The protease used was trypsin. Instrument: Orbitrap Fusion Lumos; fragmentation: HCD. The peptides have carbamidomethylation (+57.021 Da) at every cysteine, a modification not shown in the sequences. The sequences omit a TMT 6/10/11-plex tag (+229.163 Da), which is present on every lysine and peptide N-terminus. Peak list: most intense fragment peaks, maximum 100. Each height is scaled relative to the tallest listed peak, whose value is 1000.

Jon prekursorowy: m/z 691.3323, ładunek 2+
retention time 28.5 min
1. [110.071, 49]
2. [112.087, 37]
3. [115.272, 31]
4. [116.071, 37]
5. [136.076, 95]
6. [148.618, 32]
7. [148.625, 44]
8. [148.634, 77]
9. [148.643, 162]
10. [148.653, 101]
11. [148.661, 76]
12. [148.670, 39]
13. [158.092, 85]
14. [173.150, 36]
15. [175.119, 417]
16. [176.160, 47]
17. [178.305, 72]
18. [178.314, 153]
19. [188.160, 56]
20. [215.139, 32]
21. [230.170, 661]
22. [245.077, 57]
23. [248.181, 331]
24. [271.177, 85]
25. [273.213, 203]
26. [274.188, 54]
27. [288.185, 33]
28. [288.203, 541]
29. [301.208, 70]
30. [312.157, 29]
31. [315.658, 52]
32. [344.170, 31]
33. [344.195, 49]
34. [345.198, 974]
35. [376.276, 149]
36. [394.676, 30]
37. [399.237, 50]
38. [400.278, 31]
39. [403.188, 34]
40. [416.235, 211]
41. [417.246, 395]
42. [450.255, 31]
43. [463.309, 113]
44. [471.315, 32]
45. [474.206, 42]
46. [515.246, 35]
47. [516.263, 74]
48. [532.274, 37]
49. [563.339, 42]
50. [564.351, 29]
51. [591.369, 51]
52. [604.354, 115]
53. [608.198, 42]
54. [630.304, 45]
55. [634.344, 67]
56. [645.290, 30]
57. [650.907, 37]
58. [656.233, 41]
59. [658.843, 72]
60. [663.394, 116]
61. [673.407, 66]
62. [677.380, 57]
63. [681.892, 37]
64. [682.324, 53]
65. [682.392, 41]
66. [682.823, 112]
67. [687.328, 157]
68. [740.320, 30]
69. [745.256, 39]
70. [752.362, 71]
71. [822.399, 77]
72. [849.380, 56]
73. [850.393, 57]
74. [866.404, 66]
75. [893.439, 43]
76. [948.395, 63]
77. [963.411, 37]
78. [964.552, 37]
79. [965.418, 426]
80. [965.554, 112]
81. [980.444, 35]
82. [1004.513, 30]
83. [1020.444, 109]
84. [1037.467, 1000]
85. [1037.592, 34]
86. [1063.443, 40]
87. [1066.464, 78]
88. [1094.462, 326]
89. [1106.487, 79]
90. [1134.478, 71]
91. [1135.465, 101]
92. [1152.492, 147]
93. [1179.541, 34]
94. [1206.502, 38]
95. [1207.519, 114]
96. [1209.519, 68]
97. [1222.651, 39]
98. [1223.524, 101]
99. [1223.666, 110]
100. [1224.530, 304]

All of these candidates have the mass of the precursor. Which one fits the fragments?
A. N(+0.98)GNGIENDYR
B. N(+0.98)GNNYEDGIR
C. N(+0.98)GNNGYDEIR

Answer: C
Number of matched b and y ions: 6 for A, 10 for B and 15 for C.

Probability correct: 0.99
Fragment ions: 175.119 y1, 288.203 y2, 417.246 y3, 532.274 y4, 752.362 y6, 866.404 y7, 980.444 y8, 1037.467 y9, 345.198 b1, 516.263 b3, 630.304 b4, 687.328 b5, 850.393 b6, 965.418 b7, 1094.462 b8, 158.092 y1-NH3, 271.177 y2-NH3, 399.237 y3-H2O, 515.246 y4-NH3, 849.380 y7-NH3, 963.411 y8-NH3, 1020.444 y9-NH3, 948.395 b7-NH3, 822.399 a6, 1066.464 a8, 682.324 precursor-H2O^2, 682.823 precursor-NH3^2, 245.077 internal DE, 112.087 imm R-NH3, 136.076 imm Y, 230.170 tag ion